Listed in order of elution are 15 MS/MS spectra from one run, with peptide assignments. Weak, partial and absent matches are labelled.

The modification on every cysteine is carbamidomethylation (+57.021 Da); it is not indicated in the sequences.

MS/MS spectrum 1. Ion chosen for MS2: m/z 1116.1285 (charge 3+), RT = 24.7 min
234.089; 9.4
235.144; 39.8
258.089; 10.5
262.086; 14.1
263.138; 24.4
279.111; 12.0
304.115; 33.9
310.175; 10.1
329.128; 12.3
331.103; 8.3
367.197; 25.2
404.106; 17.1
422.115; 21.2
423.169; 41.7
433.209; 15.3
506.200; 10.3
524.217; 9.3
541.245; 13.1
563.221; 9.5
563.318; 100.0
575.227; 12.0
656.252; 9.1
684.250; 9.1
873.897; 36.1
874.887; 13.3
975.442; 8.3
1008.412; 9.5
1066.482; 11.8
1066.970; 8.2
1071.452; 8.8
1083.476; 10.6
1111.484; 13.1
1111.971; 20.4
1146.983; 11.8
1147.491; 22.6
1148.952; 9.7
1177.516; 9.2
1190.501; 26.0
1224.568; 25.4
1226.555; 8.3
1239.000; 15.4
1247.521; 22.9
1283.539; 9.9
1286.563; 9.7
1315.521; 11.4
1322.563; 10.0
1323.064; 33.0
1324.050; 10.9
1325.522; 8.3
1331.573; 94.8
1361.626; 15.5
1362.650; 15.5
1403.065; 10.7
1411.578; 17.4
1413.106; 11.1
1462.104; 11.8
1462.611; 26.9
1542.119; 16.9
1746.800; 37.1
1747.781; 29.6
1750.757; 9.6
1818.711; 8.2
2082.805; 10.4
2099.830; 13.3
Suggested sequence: YVCTCPANSACNSNPCGAHGTCETLPVGYK picked at isotope +1
Assignment confidence: very likely
Backbone bonds with an ion: 13 of 29
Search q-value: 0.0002
Assigned peaks: int CT-CO (234.089), a2 (235.144), int CP (258.089), int CT (262.086), b2 (263.138), y2 (310.175), int CPA (329.128), y3 (367.197), int CTC-H2O (404.106), int CTC (422.115), b3 (423.169), b4-H2O (506.200), b4 (524.217), y5 (563.318), a5 (656.252), b5 (684.250), y16^2 (873.897), y20^2 (1111.484), y21^2 (1146.983), y21^2 iso1 (1147.491), y22^2 (1190.501), y23-NH3^2 (1239.000), y23^2 (1247.521), y25-H2O^2 (1322.563), y25-NH3^2 (1323.064), y25^2 (1331.573), y12 (1361.626), y26-NH3^2 (1403.065), y26^2 (1411.578), y27^2 (1462.104), y27^2 iso1 (1462.611), y28^2 (1542.119), y16 (1746.800)

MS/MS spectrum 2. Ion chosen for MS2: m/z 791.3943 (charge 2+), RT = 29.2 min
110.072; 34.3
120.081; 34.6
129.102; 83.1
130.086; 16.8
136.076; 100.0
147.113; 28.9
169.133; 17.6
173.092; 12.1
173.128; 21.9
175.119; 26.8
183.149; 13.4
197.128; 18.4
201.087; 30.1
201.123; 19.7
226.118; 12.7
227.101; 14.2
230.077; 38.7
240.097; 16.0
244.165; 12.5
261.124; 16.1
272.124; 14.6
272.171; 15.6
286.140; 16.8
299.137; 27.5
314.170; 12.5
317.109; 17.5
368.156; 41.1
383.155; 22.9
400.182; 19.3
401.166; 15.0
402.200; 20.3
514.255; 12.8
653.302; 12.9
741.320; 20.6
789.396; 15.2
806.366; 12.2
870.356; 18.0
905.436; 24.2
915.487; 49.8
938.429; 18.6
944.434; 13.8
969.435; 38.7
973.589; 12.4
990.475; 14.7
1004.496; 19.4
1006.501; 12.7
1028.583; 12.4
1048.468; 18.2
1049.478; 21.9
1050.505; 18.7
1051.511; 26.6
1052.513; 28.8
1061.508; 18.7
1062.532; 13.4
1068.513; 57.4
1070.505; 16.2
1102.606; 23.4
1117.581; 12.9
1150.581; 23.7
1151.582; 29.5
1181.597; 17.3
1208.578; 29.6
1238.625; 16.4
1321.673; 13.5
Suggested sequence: DNLGIGELSDYEKK picked at isotope +1
Assignment confidence: likely
Assigned peaks: y1-H2O (129.102), y1-NH3 (130.086), immonium Y (136.076), y1 (147.113), b2 (230.077), b4-NH3 (383.155), b4 (400.182), y9-H2O (1050.505), y9-H2O iso1 (1051.511), y9-H2O iso2 (1052.513), y9 (1068.513), y10 (1181.597), y11 (1238.625)

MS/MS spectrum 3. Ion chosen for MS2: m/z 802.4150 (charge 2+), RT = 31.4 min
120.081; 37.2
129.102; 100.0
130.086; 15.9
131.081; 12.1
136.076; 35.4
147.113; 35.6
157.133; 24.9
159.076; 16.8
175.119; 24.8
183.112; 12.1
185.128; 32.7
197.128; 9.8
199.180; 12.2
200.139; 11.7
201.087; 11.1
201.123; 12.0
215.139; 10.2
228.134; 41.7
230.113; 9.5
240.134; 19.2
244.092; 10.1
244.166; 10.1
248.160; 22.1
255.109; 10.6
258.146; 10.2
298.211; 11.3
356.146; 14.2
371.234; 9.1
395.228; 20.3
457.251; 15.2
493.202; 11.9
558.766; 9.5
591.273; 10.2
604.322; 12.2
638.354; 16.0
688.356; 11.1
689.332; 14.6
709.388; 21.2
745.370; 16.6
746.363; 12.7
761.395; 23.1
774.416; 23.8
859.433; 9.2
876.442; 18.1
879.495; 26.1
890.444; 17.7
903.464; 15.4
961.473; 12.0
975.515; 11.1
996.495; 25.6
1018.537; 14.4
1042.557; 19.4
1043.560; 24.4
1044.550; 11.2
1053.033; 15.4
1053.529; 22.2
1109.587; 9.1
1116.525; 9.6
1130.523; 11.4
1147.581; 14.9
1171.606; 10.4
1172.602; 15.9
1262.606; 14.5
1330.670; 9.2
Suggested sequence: INLDEKEYFIYR picked at isotope +1
Assignment confidence: near certain
Backbone bonds with an ion: 8 of 11
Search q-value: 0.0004
Assigned peaks: immonium F (120.081), immonium Y (136.076), y1 (175.119), a2 (200.139), b2 (228.134), y11^2 (745.370), y5 (761.395), y6 (890.444), y7 (1018.537), y8 (1147.581), y9 (1262.606)

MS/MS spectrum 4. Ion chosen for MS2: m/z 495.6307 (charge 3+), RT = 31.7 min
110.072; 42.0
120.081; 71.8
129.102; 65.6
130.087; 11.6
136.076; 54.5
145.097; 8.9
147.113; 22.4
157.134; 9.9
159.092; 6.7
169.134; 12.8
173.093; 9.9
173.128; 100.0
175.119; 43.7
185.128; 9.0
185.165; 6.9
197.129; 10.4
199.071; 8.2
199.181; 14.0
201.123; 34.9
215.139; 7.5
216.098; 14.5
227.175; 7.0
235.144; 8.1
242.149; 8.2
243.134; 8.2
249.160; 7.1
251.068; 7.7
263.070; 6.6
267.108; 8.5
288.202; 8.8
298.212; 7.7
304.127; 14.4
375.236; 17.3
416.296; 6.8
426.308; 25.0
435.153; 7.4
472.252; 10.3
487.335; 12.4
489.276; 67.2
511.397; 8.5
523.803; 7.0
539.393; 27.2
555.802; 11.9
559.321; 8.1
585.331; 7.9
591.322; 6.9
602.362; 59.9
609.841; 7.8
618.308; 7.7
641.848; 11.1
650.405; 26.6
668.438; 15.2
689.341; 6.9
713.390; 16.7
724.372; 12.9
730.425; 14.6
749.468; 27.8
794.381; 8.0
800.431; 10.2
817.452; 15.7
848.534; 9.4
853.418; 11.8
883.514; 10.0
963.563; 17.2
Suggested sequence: KLALIESQLNSIR
Assignment confidence: near certain
Backbone bonds with an ion: 9 of 12
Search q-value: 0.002
Assigned peaks: y1 (175.119), y2 (288.202), int LAL (298.212), y3 (375.236), b4 (426.308), y4-NH3 (472.252), y4 (489.276), a5 (511.397), b5 (539.393), y5-NH3 (585.331), y5 (602.362), b6 (668.438), y6-NH3 (713.390), y6 (730.425), y7-NH3 (800.431), y7 (817.452), b8 (883.514)

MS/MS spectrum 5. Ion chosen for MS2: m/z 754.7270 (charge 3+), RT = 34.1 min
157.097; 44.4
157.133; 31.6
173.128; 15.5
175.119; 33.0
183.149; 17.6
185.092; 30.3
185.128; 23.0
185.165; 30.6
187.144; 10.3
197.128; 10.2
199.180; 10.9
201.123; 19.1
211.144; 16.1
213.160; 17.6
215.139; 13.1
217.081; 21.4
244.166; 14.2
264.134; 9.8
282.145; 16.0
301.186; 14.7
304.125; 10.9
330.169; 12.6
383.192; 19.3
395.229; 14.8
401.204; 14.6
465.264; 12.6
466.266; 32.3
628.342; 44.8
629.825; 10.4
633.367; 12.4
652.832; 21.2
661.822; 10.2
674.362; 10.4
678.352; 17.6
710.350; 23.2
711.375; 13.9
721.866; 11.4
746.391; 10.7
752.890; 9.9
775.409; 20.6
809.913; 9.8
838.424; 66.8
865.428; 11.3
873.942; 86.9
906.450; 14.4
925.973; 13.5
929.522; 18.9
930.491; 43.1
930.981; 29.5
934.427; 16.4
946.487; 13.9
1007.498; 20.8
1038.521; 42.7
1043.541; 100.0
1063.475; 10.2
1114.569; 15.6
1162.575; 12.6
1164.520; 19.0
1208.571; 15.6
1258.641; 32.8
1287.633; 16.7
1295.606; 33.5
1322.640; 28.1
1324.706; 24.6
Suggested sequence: ALSEIAGNSLPYDNLEEIRR picked at isotope +2
Assignment confidence: very likely
Backbone bonds with an ion: 9 of 19
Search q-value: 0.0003
Assigned peaks: a2 (157.133), int LS-CO (173.128), y1 (175.119), int LP-CO (183.149), b2 (185.128), int LS (201.123), int LP (211.144), int SE (217.081), a3 (244.166), b4-H2O (383.192), b4 (401.204), y7^2 (465.264), y10^2 (652.832), y12^2 (752.890), y13^2 (809.913), y14^2 (838.424), y15-NH3^2 (865.428), y15^2 (873.942), y7 (929.522), y16^2 (930.491), y18^2 (1038.521), y10-NH3 (1287.633)

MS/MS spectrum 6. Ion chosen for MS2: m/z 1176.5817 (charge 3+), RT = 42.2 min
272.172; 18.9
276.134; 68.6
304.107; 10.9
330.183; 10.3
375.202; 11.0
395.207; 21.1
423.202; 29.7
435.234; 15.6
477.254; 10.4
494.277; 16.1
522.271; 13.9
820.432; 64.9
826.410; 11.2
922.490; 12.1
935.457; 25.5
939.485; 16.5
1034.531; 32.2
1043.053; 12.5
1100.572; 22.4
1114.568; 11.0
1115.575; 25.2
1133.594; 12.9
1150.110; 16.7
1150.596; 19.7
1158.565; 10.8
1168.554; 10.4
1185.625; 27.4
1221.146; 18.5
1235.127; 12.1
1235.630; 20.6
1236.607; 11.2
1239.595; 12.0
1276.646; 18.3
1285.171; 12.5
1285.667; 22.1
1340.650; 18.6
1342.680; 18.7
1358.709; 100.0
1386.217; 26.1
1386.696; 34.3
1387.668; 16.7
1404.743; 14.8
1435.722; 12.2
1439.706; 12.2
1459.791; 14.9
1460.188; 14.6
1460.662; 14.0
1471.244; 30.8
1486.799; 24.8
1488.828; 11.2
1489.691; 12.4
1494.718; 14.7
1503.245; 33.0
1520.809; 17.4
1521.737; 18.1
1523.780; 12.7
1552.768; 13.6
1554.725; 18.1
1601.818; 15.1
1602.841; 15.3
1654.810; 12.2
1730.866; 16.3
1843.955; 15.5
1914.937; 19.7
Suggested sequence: GFAFVSM(+15.99)SDQAAVDQILEDKPQVVDGQTVYPR picked at isotope +1
Assignment confidence: near certain
Backbone bonds with an ion: 22 of 31
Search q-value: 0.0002
Assigned peaks: y2 (272.172), b3 (276.134), a4 (395.207), b4 (423.202), y3 (435.234), a5 (494.277), b5 (522.271), y7 (820.432), y16^2 (922.490), y8 (935.457), y9 (1034.531), y18^2 (1043.053), y19^2 (1100.572), y10-H2O (1115.575), y10 (1133.594), y20^2 (1150.110), y21^2 (1185.625), y22^2 (1221.146), y23-NH3^2 (1276.646), y23^2 (1285.171), y23^2 iso1 (1285.667), y24^2 (1342.680), y12 (1358.709), y25^2 (1386.217), y13 (1486.799), y27-NH3^2 (1494.718), y27^2 (1503.245), y28^2 (1552.768), y14 (1601.818), y15 (1730.866), y16 (1843.955)

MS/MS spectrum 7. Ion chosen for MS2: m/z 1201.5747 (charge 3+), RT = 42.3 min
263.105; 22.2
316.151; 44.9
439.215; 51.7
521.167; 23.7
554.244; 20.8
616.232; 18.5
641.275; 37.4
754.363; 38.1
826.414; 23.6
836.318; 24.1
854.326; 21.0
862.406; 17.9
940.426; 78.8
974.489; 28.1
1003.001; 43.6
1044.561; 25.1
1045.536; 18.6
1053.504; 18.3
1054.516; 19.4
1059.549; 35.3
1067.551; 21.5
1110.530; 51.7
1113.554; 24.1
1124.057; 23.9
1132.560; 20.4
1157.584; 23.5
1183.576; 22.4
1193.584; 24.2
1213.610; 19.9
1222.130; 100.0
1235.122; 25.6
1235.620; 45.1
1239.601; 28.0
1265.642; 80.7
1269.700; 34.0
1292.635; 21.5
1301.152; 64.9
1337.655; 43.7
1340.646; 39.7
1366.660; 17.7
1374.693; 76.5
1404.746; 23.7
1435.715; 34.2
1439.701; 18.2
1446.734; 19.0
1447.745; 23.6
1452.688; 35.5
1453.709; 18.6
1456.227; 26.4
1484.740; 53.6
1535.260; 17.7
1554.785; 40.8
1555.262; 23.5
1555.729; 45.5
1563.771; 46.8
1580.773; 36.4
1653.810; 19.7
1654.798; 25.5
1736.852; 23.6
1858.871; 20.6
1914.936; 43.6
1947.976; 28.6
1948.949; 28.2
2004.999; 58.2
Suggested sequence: SDICGTGYFASPVELGPNGVKDNLGIGELSDYEK picked at isotope +1
Assignment confidence: near certain
Backbone bonds with an ion: 24 of 33
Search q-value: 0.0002
Assigned peaks: b3 (316.151), y3 (439.215), y4 (554.244), b6-H2O (616.232), y5 (641.275), y6 (754.363), b8-H2O (836.318), b8 (854.326), y8 (940.426), y18^2 (974.489), y19^2 (1003.001), y9 (1053.504), y9 iso1 (1054.516), y20^2 (1059.549), y10 (1110.530), y21^2 (1124.057), y23-NH3^2 (1213.610), y23^2 (1222.130), y24^2 (1265.642), y25-NH3^2 (1292.635), y25^2 (1301.152), y12 (1337.655), y26^2 (1374.693), y13 (1452.688), y27^2 (1456.227), y28^2 (1484.740), y29^2 (1535.260), y30-H2O^2 (1554.785), y30-NH3^2 (1555.262), y30^2 (1563.771), y14 (1580.773), b32-H2O^2 (1654.798), y16 (1736.852), y18 (1947.976), y19 (2004.999)

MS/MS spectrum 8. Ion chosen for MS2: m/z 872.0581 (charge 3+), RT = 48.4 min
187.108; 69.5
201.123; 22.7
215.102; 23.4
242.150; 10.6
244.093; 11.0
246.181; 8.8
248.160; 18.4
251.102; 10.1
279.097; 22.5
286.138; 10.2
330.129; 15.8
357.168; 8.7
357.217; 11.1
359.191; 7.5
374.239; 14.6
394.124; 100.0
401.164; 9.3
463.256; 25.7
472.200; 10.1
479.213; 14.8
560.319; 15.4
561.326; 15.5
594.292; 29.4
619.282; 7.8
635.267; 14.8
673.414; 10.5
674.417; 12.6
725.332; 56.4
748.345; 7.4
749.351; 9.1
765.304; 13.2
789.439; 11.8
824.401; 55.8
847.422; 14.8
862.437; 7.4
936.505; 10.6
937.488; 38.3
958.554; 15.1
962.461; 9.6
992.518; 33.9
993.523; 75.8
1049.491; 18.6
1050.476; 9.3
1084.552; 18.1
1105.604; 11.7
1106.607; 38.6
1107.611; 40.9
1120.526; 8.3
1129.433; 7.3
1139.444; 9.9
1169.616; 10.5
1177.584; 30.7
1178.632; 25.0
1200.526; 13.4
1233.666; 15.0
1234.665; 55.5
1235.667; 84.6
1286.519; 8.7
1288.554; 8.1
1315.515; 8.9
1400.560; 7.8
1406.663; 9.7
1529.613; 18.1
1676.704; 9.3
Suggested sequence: DVDADNSGHIDFNEFLVMMSQTK picked at isotope +1
Assignment confidence: near certain
Backbone bonds with an ion: 14 of 22
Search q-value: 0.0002
Assigned peaks: a2 (187.108), b2 (215.102), y2 (248.160), int VDA (286.138), b3 (330.129), y3-NH3 (359.191), b4 (401.164), y4 (463.256), y5 (594.292), y6 (725.332), b14^2 (765.304), y7 (824.401), y8 (937.488), y18^2 (1049.491), y9 (1084.552), b11 (1139.444), b12 (1286.519), b13 (1400.560), b14 (1529.613), b15 (1676.704)

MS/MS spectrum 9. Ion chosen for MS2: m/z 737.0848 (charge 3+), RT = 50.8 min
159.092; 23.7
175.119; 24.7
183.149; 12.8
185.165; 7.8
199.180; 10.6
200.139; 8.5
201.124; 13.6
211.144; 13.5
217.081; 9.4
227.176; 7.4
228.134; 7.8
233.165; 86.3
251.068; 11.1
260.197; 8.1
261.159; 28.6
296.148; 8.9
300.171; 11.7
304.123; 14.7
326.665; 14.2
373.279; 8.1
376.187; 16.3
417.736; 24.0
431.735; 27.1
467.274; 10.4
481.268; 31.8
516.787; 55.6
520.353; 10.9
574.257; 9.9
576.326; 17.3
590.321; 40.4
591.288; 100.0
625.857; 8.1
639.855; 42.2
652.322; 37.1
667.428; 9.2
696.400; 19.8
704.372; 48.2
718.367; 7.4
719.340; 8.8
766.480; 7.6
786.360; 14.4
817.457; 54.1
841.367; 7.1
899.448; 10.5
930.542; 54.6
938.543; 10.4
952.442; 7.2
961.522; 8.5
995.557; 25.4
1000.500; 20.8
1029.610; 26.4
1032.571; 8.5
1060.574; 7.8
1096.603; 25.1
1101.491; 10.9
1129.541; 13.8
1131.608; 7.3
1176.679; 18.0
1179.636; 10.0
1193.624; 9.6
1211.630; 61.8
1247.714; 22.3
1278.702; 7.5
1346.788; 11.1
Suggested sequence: KAM(+15.99)APHPLVAFVLLLPFGDR picked at isotope +1
Assignment confidence: very likely
Backbone bonds with an ion: 11 of 19
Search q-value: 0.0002
Assigned peaks: y1 (175.119), int PL-CO (183.149), int LL-CO (199.180), b2 (200.139), int PL (211.144), int LL (227.176), y5^2 (296.148), b6^2 (326.665), b8^2 (431.735), b9^2 (481.268), b10^2 (516.787), y5-NH3 (574.257), b11^2 (590.321), y5 (591.288), b12^2 (639.855), b6 (652.322), b13^2 (696.400), y6 (704.372), y7 (817.457), y8 (930.542), b9 (961.522), y9 (1029.610), b10 (1032.571), y10 (1176.679), b11 (1179.636), y11 (1247.714), b12 (1278.702), y12 (1346.788)

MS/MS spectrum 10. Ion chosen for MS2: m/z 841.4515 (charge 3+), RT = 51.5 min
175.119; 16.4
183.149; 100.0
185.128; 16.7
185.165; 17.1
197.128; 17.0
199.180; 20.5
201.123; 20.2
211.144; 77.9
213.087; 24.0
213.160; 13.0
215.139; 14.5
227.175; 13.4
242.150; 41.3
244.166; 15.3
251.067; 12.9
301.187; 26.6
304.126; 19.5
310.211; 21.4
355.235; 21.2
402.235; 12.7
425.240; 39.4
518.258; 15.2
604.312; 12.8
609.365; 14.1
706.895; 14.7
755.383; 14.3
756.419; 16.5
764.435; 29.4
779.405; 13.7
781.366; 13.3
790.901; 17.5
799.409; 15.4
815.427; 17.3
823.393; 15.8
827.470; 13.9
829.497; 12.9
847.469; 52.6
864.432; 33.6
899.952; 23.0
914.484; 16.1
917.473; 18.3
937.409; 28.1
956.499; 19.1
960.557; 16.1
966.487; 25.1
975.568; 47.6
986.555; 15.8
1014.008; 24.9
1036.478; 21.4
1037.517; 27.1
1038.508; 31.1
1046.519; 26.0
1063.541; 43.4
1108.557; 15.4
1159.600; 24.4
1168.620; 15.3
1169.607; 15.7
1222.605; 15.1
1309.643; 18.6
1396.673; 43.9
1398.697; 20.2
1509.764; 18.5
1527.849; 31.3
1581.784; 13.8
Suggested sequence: AIPIVDLAFAISSNAAGKEETFQK picked at isotope +2
Assignment confidence: near certain
Backbone bonds with an ion: 15 of 23
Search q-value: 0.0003
Assigned peaks: b2 (185.128), int PIV (310.211), int PIVD (425.240), b6 (609.365), y14^2 (755.383), y22^3 (779.405), y6 (781.366), y15^2 (790.901), y16^2 (864.432), y17^2 (899.952), y18^2 (956.499), y8 (966.487), y19^2 (1014.008), y9 (1037.517), y20^2 (1063.541), y10 (1108.557), y22-H2O^2 (1159.600), y22^2 (1168.620), y11 (1222.605), y12 (1309.643), y13 (1396.673), y14 (1509.764)

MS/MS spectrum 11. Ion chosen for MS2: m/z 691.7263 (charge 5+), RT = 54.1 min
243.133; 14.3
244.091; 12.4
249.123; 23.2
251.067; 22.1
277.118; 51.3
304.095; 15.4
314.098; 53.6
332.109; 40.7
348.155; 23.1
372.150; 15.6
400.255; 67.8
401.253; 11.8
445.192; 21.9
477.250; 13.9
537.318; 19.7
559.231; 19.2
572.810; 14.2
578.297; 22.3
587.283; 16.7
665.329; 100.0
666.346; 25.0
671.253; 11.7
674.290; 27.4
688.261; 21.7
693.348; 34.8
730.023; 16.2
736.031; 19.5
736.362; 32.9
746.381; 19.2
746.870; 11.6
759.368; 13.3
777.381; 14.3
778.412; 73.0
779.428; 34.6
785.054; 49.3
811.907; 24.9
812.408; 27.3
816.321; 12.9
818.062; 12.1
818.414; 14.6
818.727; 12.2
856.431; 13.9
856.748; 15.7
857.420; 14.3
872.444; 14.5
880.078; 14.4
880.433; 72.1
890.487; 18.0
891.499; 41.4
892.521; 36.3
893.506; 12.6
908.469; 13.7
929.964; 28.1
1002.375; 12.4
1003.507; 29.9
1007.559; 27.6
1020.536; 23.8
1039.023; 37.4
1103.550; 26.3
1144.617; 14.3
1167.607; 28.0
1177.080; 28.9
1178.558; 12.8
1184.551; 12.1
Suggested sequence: DSELNEQADVFEAFVHMAFEHDLLEHPGVK picked at isotope +1
Assignment confidence: very likely
Alternatives: DSELN(+0.98)EQADVFEAFVHMAFEHDLLEHPGVK (long shot)
Backbone bonds with an ion: 21 of 29
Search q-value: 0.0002
Assigned peaks for the first candidate: int EL (243.133), int NE (244.091), int FE-CO (249.123), int FE (277.118), b3-H2O (314.098), b3 (332.109), int FEA (348.155), int NEQ (372.150), y4 (400.255), b4 (445.192), y5 (537.318), b5 (559.231), y10^2 (572.810), y15^3 (587.283), y6 (666.346), b6-NH3 (671.253), y19^3 (736.031), y19^3 iso1 (736.362), y13^2 (746.381), y7 (779.428), y20^3 (785.054), y14^2 (811.907), y14^2 iso1 (812.408), b7 (816.321), y21^3 (818.062), y22^3 (856.431), y15^2 (880.433), y8 (892.521), y16^2 (929.964), y17^2 (1003.507), y9 (1007.559), y18^2 (1039.023), y19^2 (1103.550), y10 (1144.617), y20^2 (1177.080)

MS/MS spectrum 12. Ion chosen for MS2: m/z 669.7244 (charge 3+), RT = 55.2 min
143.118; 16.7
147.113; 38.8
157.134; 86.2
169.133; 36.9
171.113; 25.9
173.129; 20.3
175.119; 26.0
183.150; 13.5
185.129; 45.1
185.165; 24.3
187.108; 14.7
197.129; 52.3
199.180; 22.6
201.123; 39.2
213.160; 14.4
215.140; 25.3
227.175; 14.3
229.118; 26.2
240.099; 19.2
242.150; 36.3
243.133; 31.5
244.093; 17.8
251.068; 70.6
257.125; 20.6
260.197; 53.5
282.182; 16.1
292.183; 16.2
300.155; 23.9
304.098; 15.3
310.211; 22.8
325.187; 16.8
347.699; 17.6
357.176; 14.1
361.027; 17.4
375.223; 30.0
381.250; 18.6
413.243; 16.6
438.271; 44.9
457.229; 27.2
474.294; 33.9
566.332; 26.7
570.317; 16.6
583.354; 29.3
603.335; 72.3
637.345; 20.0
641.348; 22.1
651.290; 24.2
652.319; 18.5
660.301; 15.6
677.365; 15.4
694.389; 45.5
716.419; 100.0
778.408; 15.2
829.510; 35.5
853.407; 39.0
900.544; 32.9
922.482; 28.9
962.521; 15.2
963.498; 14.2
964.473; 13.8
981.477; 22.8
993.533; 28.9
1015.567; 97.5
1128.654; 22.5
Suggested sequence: ALPVLQQQIDALLEVDIK picked at isotope +1
Assignment confidence: near certain
Backbone bonds with an ion: 13 of 17
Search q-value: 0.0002
Assigned peaks: y1 (147.113), a2 (157.134), b2 (185.129), y2 (260.197), b3 (282.182), int IDA (300.155), int LPV (310.211), int QID (357.176), y3 (375.223), b4 (381.250), int IDAL (413.243), int PVLQ (438.271), int LEVD (457.229), y4 (474.294), int PVLQQ (566.332), y5 (603.335), int PVLQQQ (694.389), y6 (716.419), y7 (829.510), y8 (900.544), y9 (1015.567), y10 (1128.654)

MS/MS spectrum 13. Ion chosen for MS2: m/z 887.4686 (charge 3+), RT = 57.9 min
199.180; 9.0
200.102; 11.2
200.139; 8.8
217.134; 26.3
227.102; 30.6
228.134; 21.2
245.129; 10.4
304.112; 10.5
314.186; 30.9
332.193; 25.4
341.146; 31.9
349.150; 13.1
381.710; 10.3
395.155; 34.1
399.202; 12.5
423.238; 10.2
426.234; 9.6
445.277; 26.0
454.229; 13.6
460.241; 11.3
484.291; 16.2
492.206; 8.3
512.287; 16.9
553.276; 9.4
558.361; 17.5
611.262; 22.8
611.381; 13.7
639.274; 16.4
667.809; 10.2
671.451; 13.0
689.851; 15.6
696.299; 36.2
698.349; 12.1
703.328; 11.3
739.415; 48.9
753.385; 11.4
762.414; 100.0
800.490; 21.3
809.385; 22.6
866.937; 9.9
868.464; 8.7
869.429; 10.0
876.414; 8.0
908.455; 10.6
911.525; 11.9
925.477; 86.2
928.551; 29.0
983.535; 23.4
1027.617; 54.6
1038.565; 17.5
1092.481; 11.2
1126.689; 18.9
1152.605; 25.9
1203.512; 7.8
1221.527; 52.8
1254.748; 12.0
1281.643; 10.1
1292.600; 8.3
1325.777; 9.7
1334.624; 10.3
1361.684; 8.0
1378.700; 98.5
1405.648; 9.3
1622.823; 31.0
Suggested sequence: ILGETM(+15.99)QSSEEIAQVVQEIILGQK picked at isotope +1
Assignment confidence: near certain
Backbone bonds with an ion: 13 of 23
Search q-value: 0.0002
Assigned peaks: a2 (199.180), int SSE (304.112), y3 (332.193), y4 (445.277), y5 (558.361), y6 (671.451), y7 (800.490), b8 (876.414), y8-NH3 (911.525), y8 (928.551), y9 (1027.617), b10 (1092.481), y10 (1126.689), b11-H2O (1203.512), b11 (1221.527), y11 (1254.748), y12 (1325.777), b12 (1334.624), b13 (1405.648)

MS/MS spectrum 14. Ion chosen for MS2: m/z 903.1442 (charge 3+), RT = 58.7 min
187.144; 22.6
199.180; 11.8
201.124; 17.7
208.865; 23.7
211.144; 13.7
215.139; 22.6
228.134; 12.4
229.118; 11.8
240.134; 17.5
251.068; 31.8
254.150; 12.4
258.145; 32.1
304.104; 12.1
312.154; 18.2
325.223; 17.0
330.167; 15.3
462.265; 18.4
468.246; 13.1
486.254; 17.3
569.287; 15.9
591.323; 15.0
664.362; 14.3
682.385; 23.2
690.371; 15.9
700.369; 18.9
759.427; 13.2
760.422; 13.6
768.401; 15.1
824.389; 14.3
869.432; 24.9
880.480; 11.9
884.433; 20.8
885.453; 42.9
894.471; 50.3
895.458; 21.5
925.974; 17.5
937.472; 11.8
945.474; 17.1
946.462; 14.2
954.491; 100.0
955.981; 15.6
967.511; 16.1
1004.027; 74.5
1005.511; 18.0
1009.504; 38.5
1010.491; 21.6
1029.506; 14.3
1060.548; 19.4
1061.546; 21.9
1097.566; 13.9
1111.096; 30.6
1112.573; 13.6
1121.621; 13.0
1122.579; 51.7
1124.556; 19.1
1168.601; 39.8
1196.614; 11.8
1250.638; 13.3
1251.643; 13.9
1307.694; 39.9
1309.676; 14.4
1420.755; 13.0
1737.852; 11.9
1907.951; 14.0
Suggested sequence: VGTLDTLVGLSDDLGKLDGFVESVTR picked at isotope +1
Assignment confidence: near certain
Backbone bonds with an ion: 16 of 25
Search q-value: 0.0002
Assigned peaks: int TL-CO (187.144), int LS (201.124), int TL (215.139), int LD (229.118), b3-H2O (240.134), b3 (258.145), int TLD-H2O (312.154), int TLD (330.167), y4 (462.265), b5-H2O (468.246), b5 (486.254), b6-H2O (569.287), b7-H2O (682.385), y6 (690.371), y14^2 (768.401), y16^2 (869.432), y8 (894.471), y17^2 (925.974), y18-H2O^2 (945.474), y18^2 (954.491), y19^2 (1004.027), y9 (1009.504), y20^2 (1060.548), y21^2 (1111.096), y10 (1122.579), y22^2 (1168.601), y12 (1307.694), y13 (1420.755), y16 (1737.852), y18 (1907.951)

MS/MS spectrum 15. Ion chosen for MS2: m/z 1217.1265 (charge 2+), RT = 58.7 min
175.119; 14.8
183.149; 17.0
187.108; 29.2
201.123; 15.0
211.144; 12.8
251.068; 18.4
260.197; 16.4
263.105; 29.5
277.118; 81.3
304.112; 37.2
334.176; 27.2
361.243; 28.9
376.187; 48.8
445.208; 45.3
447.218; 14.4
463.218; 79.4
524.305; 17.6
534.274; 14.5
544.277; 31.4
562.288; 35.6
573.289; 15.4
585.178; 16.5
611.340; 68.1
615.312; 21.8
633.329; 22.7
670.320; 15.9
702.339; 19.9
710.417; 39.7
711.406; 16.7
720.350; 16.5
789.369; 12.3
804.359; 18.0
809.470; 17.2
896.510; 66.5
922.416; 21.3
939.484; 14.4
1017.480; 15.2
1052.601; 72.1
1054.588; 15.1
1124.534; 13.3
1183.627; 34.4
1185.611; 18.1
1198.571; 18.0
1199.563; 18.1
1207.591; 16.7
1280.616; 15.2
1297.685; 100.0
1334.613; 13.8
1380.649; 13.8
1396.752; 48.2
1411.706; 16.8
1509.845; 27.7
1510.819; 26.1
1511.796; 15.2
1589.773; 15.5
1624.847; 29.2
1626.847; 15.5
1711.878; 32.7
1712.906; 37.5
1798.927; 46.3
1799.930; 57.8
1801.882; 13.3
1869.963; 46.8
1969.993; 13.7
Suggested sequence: SVFEVASSDLVNMGVSVVSYTIK picked at isotope +2
Assignment confidence: near certain
Backbone bonds with an ion: 17 of 22
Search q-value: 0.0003
Assigned peaks: b2 (187.108), y2 (260.197), int FE (277.118), b3 (334.176), y3 (361.243), int VFE (376.187), b4-H2O (445.208), b4 (463.218), y4 (524.305), b5-H2O (544.277), b5 (562.288), y5 (611.340), b6-H2O (615.312), b6 (633.329), b7-H2O (702.339), b7 (720.350), y7 (809.470), y8 (896.510), b9 (922.416), b10-H2O (1017.480), y10 (1052.601), y12 (1297.685), y13 (1396.752), y14 (1509.845), y15 (1624.847), y16 (1711.878), y17 (1798.927), y17 iso1 (1799.930), y18 (1869.963)

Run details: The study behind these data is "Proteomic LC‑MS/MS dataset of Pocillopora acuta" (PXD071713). Sampled organism(s): Pocillopora acuta. Recorded for this sample: material: whole larvae (pool of 10); time: stage 4 settler. The digesting enzyme was trypsin. Setup: Q Exactive HF, HCD.